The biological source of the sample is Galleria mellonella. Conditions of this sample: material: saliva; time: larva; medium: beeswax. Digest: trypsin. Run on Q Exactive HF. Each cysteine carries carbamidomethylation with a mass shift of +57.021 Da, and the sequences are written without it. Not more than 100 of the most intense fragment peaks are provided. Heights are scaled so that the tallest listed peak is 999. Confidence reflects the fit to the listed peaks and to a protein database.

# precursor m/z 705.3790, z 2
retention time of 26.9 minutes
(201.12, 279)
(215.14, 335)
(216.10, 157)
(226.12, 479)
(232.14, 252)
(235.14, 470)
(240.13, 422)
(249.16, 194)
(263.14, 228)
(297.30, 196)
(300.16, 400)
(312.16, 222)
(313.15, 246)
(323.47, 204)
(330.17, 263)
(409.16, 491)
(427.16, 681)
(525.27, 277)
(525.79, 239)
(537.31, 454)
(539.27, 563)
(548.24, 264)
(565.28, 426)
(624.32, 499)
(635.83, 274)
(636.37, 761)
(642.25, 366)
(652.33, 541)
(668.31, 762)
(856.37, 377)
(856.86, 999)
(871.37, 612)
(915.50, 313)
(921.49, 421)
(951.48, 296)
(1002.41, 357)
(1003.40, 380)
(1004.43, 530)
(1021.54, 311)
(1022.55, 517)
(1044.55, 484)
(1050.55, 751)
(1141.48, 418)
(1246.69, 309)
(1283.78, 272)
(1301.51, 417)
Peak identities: no ion series assigned
Suggested sequence: not identified
Precursor neutral mass: 1408.743 Da